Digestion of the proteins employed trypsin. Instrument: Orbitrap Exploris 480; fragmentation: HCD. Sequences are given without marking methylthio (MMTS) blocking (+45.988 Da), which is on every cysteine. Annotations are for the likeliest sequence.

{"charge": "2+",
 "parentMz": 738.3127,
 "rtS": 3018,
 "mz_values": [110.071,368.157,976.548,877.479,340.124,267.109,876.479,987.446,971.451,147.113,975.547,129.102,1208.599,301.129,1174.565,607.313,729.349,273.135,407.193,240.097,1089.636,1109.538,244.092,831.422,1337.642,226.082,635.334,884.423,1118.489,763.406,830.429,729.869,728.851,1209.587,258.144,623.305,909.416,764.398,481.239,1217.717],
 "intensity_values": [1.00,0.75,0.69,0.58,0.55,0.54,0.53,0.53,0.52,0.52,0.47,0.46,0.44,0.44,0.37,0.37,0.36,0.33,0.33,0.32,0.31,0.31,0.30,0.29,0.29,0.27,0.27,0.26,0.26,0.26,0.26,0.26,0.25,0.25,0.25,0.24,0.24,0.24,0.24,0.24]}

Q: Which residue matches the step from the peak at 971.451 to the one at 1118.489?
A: The residue mass of methionine (M) with oxidation is 147.035, which matches the gap of 147.038.

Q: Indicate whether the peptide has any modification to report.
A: The answer is yes: oxidation on M4.

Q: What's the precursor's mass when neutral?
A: From (m/z − 1.00728) × 2 we get 1474.611 Da.

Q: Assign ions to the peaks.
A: b3-H2O+ 340.124, y8+ 971.451, y1+ 147.113, y1-H2O+ 129.102, y5+ 607.313, y3+ 407.193, b2+ 244.092, b2-H2O+ 226.082, y7+ 884.423, y9+ 1118.489, y2-H2O+ 258.144

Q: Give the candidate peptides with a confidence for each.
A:
1. ENNM(+15.99)SNYSLMEK [99%]

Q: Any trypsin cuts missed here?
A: Missed sites: 0.

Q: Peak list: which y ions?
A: y1, y3, y5, y7, y8 and y9.

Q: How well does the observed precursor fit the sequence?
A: The m/z should be 738.3107 in theory, so the error is +2.7 ppm.

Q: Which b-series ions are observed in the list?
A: b2.